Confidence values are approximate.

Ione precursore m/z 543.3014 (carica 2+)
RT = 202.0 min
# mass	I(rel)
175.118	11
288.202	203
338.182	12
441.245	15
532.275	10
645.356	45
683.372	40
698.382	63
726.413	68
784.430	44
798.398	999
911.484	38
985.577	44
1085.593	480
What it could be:
1. [+42.0106]-ELRIEDLR (99%)
PTMs: acetylation on the N-terminus
Error: +0.5 ppm
Matched intensity: 91%
Bonds covered: 5 of 7
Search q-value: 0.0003
Protein: very-long-chain 3-oxoacyl-CoA synthase (LOC112292980, A9TW15)
Protein positions: 2-9
Residues the ladder does not order: E1-R3
Interpreted peaks: y1+ = 175.118 | y2+ = 288.202 | b3+ = 441.245 | y4+ = 532.275 | y5+ = 645.356 | b5+ = 683.372 | y6-NH3+ = 784.430 | b6+ = 798.398 | b7+ = 911.484 | parent+ = 1085.593

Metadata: Sampled organism(s): Physcomitrium patens. Proteolysis was carried out with trypsin. The instrument in this experiment was LTQ Orbitrap Velos.